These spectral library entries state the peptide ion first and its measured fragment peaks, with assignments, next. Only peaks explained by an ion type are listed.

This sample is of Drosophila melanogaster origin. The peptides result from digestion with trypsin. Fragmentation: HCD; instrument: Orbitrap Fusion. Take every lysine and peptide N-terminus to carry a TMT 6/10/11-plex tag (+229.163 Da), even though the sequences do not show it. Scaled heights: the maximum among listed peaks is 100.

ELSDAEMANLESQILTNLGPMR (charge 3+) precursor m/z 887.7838
175.119	12 (y1)
186.087	4 (int AN)
200.139	4 (int NL-CO)
216.098	8 (int SQ)
228.134	5 (int NL)
230.170	29 (whole tag)
243.134	4 (int LE)
329.182	6 (int SQI)
359.212	7 (b1)
386.185	7 (y3-NH3)
403.212	12 (y3)
443.207	8 (y4-NH3)
460.233	23 (y4)
472.297	6 (b2)
559.329	5 (b3)
573.318	8 (y5)
674.356	31 (b4)
687.361	10 (y6)
745.393	22 (b5)
788.408	22 (y7)
846.440	7 (a6)
874.435	100 (b6)
901.492	32 (y8)
1005.476	27 (b7)
1014.576	17 (y9)
1076.512	17 (b8)
1142.634	6 (y10)
1190.555	18 (b9)
1229.667	17 (y11)
1358.710	11 (y12)
Confidence: 99%

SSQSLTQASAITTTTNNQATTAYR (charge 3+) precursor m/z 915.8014
175.119	27 (y1)
212.103	11 (int TQ-H2O)
230.114	25 (int TQ)
230.170	15 (whole tag)
338.182	15 (y2)
409.219	13 (y3)
417.231	37 (int ITTT)
510.267	18 (y4)
532.293	37 (b3)
601.315	27 (b4-H2O)
611.315	22 (y5)
619.325	86 (b4)
682.353	28 (y6)
704.416	18 (a5)
714.400	12 (b5-H2O)
732.410	100 (b5)
810.411	15 (y7)
815.447	22 (b6-H2O)
833.457	67 (b6)
924.455	19 (y8)
961.516	34 (b7)
1032.553	27 (b8)
1038.497	28 (y9)
1101.575	12 (b9-H2O)
1119.585	27 (b9)
1139.545	33 (y10)
1172.612	15 (b10-H2O)
1190.622	26 (b10)
1240.593	28 (y11)
1341.640	23 (y12)
1342.643	24 (y12 M+1)
1442.688	33 (y13)
1443.691	34 (y13 M+1)
Confidence: 99%

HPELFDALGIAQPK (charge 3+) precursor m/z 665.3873
120.081	4 (immonium F)
143.118	3 (int LG-CO)
171.113	3 (int LG)
200.103	4 (int AQ)
230.170	18 (whole tag)
237.168	4 (y2 2+)
297.165	13 (b3 2+)
339.234	5 (a1)
340.186	3 (int PEL)
353.707	18 (b4 2+)
367.228	30 (b1)
376.275	20 (y1)
427.241	4 (b5 2+)
473.328	100 (y2)
484.755	63 (b6 2+)
520.274	27 (b7 2+)
583.376	6 (y3-H2O)
584.359	12 (y3-NH3)
593.324	15 (b3)
601.387	7 (y3)
602.282	4 (int PELFD)
605.326	5 (b9 2+)
605.828	6 (b9 2+ M+1)
672.424	17 (y4)
706.408	11 (b4)
842.529	7 (y6)
853.477	4 (b5)
968.503	13 (b6)
1039.540	13 (b7)
1152.625	3 (b8)
1153.627	3 (b8 M+1)
1209.645	9 (b9)
1210.648	12 (b9 M+1)
Confidence: 99%